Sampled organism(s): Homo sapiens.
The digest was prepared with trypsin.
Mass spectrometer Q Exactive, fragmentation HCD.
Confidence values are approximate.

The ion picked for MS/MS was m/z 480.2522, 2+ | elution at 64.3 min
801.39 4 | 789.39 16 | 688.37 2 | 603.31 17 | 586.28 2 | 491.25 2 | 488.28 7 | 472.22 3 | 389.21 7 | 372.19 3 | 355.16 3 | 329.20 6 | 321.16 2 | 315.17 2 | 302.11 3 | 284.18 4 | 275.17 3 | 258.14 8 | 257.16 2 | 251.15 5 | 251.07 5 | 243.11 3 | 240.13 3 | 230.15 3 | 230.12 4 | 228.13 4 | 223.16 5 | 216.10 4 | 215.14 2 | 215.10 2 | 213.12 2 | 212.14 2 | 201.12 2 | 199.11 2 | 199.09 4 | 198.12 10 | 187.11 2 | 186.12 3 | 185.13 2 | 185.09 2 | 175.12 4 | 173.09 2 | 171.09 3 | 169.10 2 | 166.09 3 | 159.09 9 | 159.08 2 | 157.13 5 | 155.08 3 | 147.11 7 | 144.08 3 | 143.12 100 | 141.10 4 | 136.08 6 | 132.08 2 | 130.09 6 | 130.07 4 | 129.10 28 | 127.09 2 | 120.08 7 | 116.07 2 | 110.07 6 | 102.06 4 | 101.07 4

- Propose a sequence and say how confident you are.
  (cam)-IWDVNQK (fairly confident)

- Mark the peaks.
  [(101.07, "Imm-Q"), (129.10, "y1-18"), (130.09, "y1-17"), (143.12, "a1"), (147.11, "y1"), (159.09, "Imm-W"), (187.11, "internal-DV-28"), (215.10, "internal-DV"), (243.11, "internal-NQ"), (257.16, "y2-18"), (258.14, "y2-17"), (275.17, "y2"), (302.11, "internal-WD"), (329.20, "a2"), (372.19, "y3-17"), (389.21, "y3"), (472.22, "b3"), (488.28, "y4"), (586.28, "y5-17"), (603.31, "y5"), (789.39, "y6")]

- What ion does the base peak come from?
  At m/z 143.12 the ion is a1, which denotes the first residue (I), charge 1+, minus CO.